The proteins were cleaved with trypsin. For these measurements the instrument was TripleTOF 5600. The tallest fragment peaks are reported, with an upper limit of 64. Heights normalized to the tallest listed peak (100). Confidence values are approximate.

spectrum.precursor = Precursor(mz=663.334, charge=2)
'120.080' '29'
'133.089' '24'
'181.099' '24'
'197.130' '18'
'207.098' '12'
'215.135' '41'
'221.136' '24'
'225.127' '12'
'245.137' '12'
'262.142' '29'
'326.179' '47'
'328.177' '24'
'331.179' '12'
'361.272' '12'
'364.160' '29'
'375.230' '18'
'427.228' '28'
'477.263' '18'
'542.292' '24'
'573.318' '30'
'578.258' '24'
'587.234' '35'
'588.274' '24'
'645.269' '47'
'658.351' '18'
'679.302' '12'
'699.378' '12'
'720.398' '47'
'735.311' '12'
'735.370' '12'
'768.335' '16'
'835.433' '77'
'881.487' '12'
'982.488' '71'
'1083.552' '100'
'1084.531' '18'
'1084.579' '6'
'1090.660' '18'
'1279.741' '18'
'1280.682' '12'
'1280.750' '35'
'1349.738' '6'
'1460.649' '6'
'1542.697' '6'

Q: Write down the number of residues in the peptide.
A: The peptide has 11 residues.

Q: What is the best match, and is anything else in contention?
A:
1. EITFN[+0.9840]FPTIDK	0.99

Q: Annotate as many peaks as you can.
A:
y2: 262.142
y3: 375.230
y5: 573.318
y6: 720.398
y7: 835.433
y8: 982.488
y9: 1083.552
b2-H2O: 225.127
b3-H2O: 326.179
b5-H2O: 588.274
immonium F: 120.080

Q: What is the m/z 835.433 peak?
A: That peak, m/z 835.433, is y7: the last 7 residues (NFPTIDK), charge 1+.

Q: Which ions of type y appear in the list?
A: y2, y3, y5, y6, y7, y8 and y9.

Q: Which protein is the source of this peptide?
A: Ribulose bisphosphate carboxylase large chain (rbcL, O03042), residues 464 to 474.

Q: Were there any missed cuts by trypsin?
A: None were missed.